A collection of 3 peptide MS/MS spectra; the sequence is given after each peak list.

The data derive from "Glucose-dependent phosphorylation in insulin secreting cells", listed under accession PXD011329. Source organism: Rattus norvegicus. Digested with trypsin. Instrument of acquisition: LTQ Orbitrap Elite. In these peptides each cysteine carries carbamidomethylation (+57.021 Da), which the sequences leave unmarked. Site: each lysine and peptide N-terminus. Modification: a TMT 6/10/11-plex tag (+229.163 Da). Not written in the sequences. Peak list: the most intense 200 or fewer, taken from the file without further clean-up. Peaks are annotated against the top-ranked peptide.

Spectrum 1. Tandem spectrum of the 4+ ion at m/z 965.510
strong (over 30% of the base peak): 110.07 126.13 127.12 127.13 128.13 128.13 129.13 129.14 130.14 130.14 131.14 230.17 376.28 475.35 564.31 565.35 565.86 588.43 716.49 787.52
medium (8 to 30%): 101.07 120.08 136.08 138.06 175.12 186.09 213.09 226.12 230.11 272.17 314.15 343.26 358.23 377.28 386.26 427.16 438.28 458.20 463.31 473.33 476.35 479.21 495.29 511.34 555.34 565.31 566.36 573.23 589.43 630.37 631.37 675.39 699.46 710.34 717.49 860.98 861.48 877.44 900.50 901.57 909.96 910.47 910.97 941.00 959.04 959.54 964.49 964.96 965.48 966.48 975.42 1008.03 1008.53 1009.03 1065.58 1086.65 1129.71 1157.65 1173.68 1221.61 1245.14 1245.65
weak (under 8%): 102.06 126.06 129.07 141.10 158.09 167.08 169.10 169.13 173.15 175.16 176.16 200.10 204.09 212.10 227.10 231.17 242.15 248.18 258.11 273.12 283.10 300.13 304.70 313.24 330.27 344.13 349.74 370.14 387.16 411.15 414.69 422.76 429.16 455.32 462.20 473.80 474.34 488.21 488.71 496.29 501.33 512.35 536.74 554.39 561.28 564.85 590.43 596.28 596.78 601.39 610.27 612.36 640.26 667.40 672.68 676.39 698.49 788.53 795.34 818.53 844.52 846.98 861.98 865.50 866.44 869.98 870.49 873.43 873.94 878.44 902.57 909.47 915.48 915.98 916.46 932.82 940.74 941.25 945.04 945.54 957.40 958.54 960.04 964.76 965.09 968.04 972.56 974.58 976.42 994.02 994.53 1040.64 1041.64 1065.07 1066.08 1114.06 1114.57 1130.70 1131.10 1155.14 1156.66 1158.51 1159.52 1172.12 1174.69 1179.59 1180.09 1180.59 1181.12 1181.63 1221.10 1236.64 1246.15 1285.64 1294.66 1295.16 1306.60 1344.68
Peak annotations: y1 +K at 376.28 | y2 +V at 475.35 | y3 +L at 588.43 | y4 +Q at 716.49 | y5 +A at 787.52 | y6 +N at 901.57 | y8 +GQ at 1086.65 | y9 +S at 1173.68 | b1 +Q at 358.23 | b2 +H at 495.29 | b6 at 975.42 | b6++ at 488.21 | b7++ +P at 536.74 | b8++ +F at 610.27 | b11++ +LEK at 909.96 | b13++ +PV at 1008.03 | b15++ +PD at 1114.06 | b16++ +M at 1179.59 | y4-NH3 at 699.46 | y9-NH3 at 1156.66 | b3-H3PO4 at 564.31 | b5-H2O++ at 414.69 | b6-H3PO4 at 877.44 | b6-H2O at 957.40 | b6-H2O++ at 479.21 | b8-H3PO4++ at 561.28 | b11-H3PO4++ at 860.98 | b13-H3PO4++ at 959.04 | b15-H3PO4++ at 1065.07 | b17-H3PO4++ at 1181.12 | b17-H2O++ at 1221.10 | b18-H3PO4++ at 1245.14 | int(GQ-CO) at 158.09 | int(GQ) at 186.09 | int(AQ) at 200.10 | int(TQ-H2O) at 212.10 | int(PD) at 213.09 | int(EP) at 227.10 | int(TQ) at 230.11 | int(QL) at 242.15 | int(SGQ) at 273.12 | int(GQN) at 300.13 | int(QNA) at 314.15 | int(PDM) at 344.13 | int(SGQN) at 387.16 | int(KP) at 455.32 | int(KPV) at 554.39 | int(PDMTQ) at 573.23 | int(PFLEK) at 844.52 | imm Q at 101.07 | imm E at 102.06 | imm H at 110.07 | imm F at 120.08 | intact tag at 230.17 | reporter ion at 126.13 | reporter ion at 127.12 | reporter ion at 127.13 | reporter ion at 128.13 | reporter ion at 128.13 | reporter ion at 129.13 | reporter ion at 129.14 | reporter ion at 130.14 | reporter ion at 130.14 | reporter ion at 131.14 | intact tag iso1 at 231.17 | y1 iso1 at 377.28 | y2 iso1 at 476.35 | b6++ iso1 at 488.71 | b2 iso1 at 496.29 | b3-H3PO4 iso1 at 565.31 | y3 iso1 at 589.43 | y3 iso2 at 590.43 | y4 iso1 at 717.49 | y5 iso1 at 788.53 | b11-H3PO4++ iso1 at 861.48 | b11-H3PO4++ iso2 at 861.98 | b6-H3PO4 iso1 at 878.44 | y6 iso1 at 902.57 | b11++ iso1 at 910.47 | b11++ iso2 at 910.97 | b13-H3PO4++ iso1 at 959.54 | b13-H3PO4++ iso2 at 960.04 | b6 iso1 at 976.42 | b13++ iso1 at 1008.53 | b13++ iso2 at 1009.03 | b15-H3PO4++ iso1 at 1065.58 | b15-H3PO4++ iso2 at 1066.08 | b15++ iso1 at 1114.57 | y9 iso1 at 1174.69 | b16++ iso1 at 1180.09 | b16++ iso2 at 1180.59 | b17-H3PO4++ iso1 at 1181.63 | b17-H2O++ iso1 at 1221.61 | b18-H3PO4++ iso1 at 1245.65 | b18-H3PO4++ iso2 at 1246.15
Proposed peptide: QHS(ph)PSEPFLEKPVPDMTQVSGQNAQLVK (0.98)
Backbone bonds with an ion: 17 of 27

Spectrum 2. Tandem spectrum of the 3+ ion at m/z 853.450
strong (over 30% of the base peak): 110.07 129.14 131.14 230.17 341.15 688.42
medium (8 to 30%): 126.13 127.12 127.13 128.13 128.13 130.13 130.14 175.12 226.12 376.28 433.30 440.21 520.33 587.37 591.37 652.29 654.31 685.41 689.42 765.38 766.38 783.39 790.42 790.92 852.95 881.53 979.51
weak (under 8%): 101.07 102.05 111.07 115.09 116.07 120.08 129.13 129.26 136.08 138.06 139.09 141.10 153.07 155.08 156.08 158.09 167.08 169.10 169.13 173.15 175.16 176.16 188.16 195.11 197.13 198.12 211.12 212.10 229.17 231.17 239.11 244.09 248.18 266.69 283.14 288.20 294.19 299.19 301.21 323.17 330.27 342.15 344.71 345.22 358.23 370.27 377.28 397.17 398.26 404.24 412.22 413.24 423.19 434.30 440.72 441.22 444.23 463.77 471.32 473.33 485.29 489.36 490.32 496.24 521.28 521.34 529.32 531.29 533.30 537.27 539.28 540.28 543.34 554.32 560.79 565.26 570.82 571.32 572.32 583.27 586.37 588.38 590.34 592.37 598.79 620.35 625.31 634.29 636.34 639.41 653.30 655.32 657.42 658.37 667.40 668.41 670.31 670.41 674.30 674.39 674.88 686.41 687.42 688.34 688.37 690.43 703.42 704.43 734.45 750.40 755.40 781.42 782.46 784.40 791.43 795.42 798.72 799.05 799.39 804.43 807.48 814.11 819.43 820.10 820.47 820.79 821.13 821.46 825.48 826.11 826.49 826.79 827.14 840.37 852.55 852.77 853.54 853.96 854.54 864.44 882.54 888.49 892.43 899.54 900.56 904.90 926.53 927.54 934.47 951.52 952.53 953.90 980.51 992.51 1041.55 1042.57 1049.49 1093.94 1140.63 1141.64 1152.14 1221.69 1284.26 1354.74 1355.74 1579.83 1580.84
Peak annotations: y1 +K at 376.28 | y2 +G at 433.30 | y3 +S at 520.33 | y4 +A at 591.37 | y5 +P at 688.42 | y5++ at 344.71 | y6 +H at 825.48 | y6++ at 413.24 | y7 +T at 926.53 | y7++ at 463.77 | y8 +D at 1041.55 | y8++ at 521.28 | y9 +V at 1140.63 | y9++ at 570.82 | y10++ +V at 620.35 | y13 +PQD at 1579.83 | y13++ at 790.42 | y15++ +PV at 888.49 | y18+++ +SSI at 688.37 | b1 +S(ph) at 397.17 | b2 +V at 496.24 | b3 +S at 583.27 | b4 +S at 670.31 | b5 +I at 783.39 | b7 +PV at 979.51 | y5-H2O at 670.41 | y6-H2O++ at 404.24 | b2-H3PO4 at 398.26 | b3-H3PO4 at 485.29 | b3-H2O at 565.26 | b4-H3PO4 at 572.32 | b4-H2O at 652.29 | b5-H3PO4 at 685.41 | b5-H2O at 765.38 | b6-H3PO4 at 782.46 | b7-H3PO4 at 881.53 | a7 at 951.52 | p-H3PO4+++ at 820.79 | int(PA-CO) at 141.10 | int(PA) at 169.10 | int(PV-CO) at 169.13 | int(PV) at 197.13 | int(PQ-CO) at 198.12 | int(TH-CO) at 211.12 | int(PQ) at 226.12 | int(TH) at 239.11 | int(QD) at 244.09 | int(PQD) at 341.15 | int(VPQD) at 440.21 | int(PVPQD) at 537.27 | int(PQDVV) at 539.28 | int(PQDVVD) at 654.31 | imm Q at 101.07 | imm H at 110.07 | intact tag at 230.17 | reporter ion at 126.13 | reporter ion at 127.12 | reporter ion at 127.13 | reporter ion at 128.13 | reporter ion at 128.13 | reporter ion at 129.13 | reporter ion at 129.14 | reporter ion at 130.13 | reporter ion at 130.14 | reporter ion at 131.14 | imm H iso1 at 111.07 | intact tag iso1 at 231.17 | int(PQD) iso1 at 342.15 | y5++ iso1 at 345.22 | y1 iso1 at 377.28 | y2 iso1 at 434.30 | int(VPQD) iso1 at 441.22 | y3 iso1 at 521.34 | int(PQDVV) iso1 at 540.28 | y9++ iso1 at 571.32 | y4 iso1 at 592.37 | b4-H2O iso1 at 653.30 | int(PQDVVD) iso1 at 655.32 | b5-H3PO4 iso1 at 686.41 | y5 iso1 at 689.42 | y5 iso2 at 690.43 | b5-H2O iso1 at 766.38 | b5 iso1 at 784.40 | y13++ iso1 at 790.92 | p-H3PO4+++ iso1 at 821.13 | p-H3PO4+++ iso2 at 821.46 | y6 iso1 at 826.49 | b7-H3PO4 iso1 at 882.54 | y7 iso1 at 927.54 | a7 iso1 at 952.53 | b7 iso1 at 980.51 | y13 iso1 at 1580.84
Proposed peptide: S(ph)VSSIPVPQDVVDTHPASGK (0.99)
Backbone bonds with an ion: 16 of 19

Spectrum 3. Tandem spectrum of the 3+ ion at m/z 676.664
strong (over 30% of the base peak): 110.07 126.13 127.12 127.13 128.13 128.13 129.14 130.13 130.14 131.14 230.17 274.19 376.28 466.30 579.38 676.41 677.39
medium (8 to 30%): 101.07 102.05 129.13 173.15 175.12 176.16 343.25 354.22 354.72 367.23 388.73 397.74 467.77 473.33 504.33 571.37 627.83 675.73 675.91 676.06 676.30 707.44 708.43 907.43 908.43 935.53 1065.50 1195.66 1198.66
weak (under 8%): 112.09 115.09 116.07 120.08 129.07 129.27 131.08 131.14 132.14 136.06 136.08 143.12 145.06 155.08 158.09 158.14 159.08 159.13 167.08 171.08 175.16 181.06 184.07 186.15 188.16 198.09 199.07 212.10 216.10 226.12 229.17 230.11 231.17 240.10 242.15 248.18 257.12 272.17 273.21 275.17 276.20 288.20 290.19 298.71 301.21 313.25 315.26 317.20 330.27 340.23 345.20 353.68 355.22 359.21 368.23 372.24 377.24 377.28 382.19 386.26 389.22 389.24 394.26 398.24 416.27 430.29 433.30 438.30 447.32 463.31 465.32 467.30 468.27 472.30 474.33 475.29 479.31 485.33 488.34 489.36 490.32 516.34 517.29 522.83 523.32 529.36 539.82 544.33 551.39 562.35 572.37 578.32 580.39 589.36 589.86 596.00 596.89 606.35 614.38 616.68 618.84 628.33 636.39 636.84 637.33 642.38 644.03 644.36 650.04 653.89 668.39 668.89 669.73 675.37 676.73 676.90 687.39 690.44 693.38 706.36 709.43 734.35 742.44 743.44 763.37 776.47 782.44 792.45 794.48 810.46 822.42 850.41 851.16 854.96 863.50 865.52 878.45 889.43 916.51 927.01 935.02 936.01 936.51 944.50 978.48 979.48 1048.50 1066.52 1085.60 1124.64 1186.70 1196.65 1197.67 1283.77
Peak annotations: y1 +R at 175.12 | y2 +V at 274.19 | y3 +D at 389.22 | y5 +FT at 637.33 | b1 +H at 367.23 | b2 +V at 466.30 | b3 +L at 579.38 | b3++ at 290.19 | b4 +Q at 707.44 | b4++ at 354.22 | b5++ +S at 397.74 | y1-NH3 at 158.09 | y6-H3PO4++ at 353.68 | y7-H3PO4 at 763.37 | y7-H3PO4++ at 382.19 | y8-H3PO4 at 850.41 | y9-H3PO4 at 907.43 | y11-H3PO4 at 1065.50 | b5-H2O++ at 388.73 | b7-H2O++ at 467.77 | b16-H3PO4++ at 878.45 | a2 at 438.30 | a3 at 551.39 | int(SAG-H2O) at 198.09 | int(ASA-H2O) at 212.10 | int(SAG) at 216.10 | int(ASA) at 230.11 | imm Q at 101.07 | imm H at 110.07 | imm R-NH3 at 112.09 | imm F at 120.08 | intact tag at 230.17 | reporter ion at 126.13 | reporter ion at 127.12 | reporter ion at 127.13 | reporter ion at 128.13 | reporter ion at 128.13 | reporter ion at 129.13 | reporter ion at 129.14 | reporter ion at 130.13 | reporter ion at 130.14 | reporter ion at 131.14 | reporter ion at 131.14 | reporter ion iso1 at 132.14 | intact tag iso1 at 231.17 | b1 iso1 at 368.23 | b5-H2O++ iso1 at 389.24 | b5++ iso1 at 398.24 | b2 iso1 at 467.30 | b7-H2O++ iso1 at 468.27 | b3 iso1 at 580.39 | y9-H3PO4 iso1 at 908.43
Proposed peptide: HVLQSASAGSGS(ph)FTDVR (0.85) / HVLQSASAGS(ph)GSFTDVR (0.10)
The peaks do not settle the modification site.
Backbone bonds with an ion: 9 of 16